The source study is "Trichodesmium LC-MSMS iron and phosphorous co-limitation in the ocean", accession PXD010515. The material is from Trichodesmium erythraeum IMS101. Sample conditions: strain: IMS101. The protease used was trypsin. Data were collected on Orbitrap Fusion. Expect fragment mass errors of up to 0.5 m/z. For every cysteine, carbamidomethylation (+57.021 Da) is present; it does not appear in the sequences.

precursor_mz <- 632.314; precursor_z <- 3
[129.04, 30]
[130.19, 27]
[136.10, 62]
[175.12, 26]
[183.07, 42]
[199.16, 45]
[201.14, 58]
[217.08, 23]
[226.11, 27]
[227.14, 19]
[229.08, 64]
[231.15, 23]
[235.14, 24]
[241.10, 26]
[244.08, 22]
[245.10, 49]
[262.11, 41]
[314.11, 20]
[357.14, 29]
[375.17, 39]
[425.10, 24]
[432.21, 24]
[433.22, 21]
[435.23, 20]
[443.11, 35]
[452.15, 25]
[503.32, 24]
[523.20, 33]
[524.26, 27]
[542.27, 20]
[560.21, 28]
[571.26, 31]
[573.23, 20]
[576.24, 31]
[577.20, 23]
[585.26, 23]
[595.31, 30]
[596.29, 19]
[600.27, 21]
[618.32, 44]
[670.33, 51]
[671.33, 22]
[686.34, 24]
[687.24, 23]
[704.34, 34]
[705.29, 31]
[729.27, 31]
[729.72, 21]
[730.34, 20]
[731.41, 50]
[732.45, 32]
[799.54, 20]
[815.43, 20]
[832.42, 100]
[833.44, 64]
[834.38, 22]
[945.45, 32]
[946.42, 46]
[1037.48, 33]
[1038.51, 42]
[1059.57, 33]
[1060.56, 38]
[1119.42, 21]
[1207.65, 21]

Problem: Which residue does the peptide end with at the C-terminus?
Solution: Lysine, K.

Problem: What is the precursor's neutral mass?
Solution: (m/z − 1.00728) × 3 = 1893.920 Da.

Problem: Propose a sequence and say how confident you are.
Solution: LDEESDFNLTLDKLDK (0.99)

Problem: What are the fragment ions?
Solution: 129.04 (y1-H2O); 201.14 (a2); 229.08 (b2); 244.08 (y2-H2O or b4++); 262.11 (y2); 357.14 (y3-H2O); 375.17 (y3); 503.32 (y4); 523.20 (b9-H2O++); 600.27 (y5-H2O); 618.32 (y5); 731.41 (y6); 815.43 (y7-NH3); 832.42 (y7); 833.44 (y7 M+1); 945.45 (y8); 1059.57 (y9)